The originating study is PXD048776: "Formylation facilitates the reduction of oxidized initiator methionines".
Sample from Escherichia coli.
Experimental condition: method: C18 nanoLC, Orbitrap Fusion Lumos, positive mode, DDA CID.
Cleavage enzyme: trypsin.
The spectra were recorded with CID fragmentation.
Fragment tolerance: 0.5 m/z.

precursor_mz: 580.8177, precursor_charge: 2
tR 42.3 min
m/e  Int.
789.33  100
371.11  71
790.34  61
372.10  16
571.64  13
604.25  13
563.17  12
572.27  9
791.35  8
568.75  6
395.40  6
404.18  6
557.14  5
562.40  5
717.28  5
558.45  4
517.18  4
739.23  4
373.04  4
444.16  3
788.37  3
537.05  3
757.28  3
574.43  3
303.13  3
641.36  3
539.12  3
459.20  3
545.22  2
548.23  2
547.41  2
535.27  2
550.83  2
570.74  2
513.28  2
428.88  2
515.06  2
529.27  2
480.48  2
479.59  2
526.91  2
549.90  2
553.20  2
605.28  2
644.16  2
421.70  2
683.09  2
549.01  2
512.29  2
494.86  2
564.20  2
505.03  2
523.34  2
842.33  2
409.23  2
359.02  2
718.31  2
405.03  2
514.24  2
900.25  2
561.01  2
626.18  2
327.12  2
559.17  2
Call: ATAEAISLTQR
Confidence: high, 99%
Other candidates: none close
PTMs: none
Monoisotopic mass: 1159.6197 Da
Intensity explained: 16%
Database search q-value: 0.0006
Source protein: 4-hydroxy-tetrahydrodipicolinate synthase (dapA, P63944)
Residues: 81-91
Species: Escherichia coli
Peak annotations:
m/z 303.13: y2
m/z 404.18: y3
m/z 405.03: y3 isotope
m/z 444.16: b5
m/z 459.20: y8++
m/z 517.18: y4
m/z 539.12: b6-H2O
m/z 545.22: y10++
m/z 557.14: b6
m/z 571.64: prec-H2O++
m/z 604.25: y5
m/z 605.28: y5 isotope
m/z 717.28: y6
m/z 718.31: y6 isotope
m/z 739.23: b8-H2O
m/z 757.28: b8
m/z 788.37: y7